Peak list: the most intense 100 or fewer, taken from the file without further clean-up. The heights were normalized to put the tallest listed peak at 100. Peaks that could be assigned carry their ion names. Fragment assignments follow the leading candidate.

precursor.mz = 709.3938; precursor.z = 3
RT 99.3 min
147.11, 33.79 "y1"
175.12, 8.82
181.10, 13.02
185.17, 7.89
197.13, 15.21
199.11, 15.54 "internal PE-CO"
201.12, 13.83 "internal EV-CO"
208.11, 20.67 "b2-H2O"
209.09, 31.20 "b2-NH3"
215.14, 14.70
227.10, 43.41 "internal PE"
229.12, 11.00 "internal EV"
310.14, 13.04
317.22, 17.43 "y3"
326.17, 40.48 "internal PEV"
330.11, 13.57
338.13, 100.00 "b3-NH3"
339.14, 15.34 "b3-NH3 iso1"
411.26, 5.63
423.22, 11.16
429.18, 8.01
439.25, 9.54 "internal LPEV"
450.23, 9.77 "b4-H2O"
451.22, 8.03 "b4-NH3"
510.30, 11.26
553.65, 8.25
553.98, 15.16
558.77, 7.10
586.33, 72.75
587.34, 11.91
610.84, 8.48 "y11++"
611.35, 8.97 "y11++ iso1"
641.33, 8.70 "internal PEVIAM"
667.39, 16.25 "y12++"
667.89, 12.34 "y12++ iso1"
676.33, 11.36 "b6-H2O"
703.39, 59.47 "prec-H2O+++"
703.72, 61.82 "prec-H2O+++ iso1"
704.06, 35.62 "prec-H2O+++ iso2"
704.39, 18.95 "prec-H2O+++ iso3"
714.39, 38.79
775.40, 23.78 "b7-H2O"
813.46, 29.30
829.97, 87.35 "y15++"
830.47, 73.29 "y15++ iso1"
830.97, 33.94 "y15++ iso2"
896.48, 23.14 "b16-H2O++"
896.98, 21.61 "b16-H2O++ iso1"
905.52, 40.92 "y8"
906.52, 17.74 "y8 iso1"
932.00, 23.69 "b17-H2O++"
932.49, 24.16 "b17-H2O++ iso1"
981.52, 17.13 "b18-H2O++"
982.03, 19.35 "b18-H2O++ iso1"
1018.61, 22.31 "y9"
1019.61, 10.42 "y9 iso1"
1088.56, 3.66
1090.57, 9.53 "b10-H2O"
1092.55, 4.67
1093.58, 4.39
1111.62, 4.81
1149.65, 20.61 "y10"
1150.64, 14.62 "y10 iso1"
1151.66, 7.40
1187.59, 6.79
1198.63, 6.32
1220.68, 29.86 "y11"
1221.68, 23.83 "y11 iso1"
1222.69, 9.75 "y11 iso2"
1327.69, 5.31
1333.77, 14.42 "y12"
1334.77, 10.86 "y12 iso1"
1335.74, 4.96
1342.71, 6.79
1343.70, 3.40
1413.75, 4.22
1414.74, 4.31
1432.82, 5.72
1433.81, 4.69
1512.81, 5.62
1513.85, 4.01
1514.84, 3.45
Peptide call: QPELPEVIAMLGFRLDAVK
Match probability: 99%
Mods: none; Molecular formula: C97H160N24O27S; Mass error: -0.5 ppm; Residues whose order the peaks leave open: Q1-L4, P5-V7, G12-D16, A17-V18

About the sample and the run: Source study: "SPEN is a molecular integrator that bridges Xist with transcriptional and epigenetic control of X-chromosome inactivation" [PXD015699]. Taxon: Mus musculus. Digestion of the proteins employed trypsin. Tandem mass spectra were obtained on Q Exactive HF-X by means of HCD fragmentation.